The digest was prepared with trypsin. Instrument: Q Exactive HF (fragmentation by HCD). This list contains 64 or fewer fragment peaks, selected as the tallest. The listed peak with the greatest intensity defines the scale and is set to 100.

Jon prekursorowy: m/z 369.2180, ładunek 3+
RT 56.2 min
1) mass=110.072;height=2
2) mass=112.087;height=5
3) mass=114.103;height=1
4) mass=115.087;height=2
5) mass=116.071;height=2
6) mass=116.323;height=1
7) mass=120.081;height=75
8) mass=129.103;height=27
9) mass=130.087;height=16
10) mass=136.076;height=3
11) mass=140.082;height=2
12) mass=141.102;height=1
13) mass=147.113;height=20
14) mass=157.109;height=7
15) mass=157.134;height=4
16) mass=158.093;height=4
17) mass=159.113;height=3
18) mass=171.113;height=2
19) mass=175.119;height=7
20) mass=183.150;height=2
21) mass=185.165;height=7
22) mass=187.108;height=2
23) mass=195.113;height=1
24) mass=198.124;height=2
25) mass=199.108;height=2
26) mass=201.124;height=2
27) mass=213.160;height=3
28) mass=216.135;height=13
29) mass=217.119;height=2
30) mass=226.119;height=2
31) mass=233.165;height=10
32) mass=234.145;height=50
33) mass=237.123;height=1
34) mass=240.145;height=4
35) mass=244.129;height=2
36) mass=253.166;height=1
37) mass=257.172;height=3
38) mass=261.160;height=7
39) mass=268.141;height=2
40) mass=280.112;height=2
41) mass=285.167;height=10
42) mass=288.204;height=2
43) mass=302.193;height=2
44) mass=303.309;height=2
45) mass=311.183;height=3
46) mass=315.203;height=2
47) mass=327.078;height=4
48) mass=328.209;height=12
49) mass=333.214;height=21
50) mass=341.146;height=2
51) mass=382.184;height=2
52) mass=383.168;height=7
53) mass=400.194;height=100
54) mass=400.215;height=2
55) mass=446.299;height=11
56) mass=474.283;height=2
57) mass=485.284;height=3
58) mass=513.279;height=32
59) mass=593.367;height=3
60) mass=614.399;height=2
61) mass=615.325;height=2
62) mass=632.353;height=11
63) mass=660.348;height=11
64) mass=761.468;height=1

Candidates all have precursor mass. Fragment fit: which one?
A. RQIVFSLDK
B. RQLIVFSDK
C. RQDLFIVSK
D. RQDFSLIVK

Option: C; peptide: RQDLFIVSK. How many b and y ions match? 2 for A, 2 for B, 9 for C and 3 for D.

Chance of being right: 99%
Matched peaks:
m/z 147.11: y1
m/z 234.15: y2
m/z 333.21: y3
m/z 446.30: y4
m/z 593.37: y5
m/z 285.17: b2
m/z 400.19: b3
m/z 513.28: b4
m/z 660.35: b5
m/z 129.10: y1-H2O
m/z 130.09: y1-NH3
m/z 216.14: y2-H2O
m/z 217.12: y2-NH3
m/z 315.20: y3-H2O
m/z 268.14: b2-NH3
m/z 382.18: b3-H2O
m/z 383.17: b3-NH3
m/z 257.17: a2
m/z 485.28: a4
m/z 632.35: a5
m/z 159.11: int. VS-CO
m/z 185.17: int. IV-CO
m/z 187.11: int. VS
m/z 213.16: int. IV
m/z 233.17: int. LF-CO
m/z 261.16: int. LF
m/z 112.09: imm R-NH3
m/z 120.08: imm F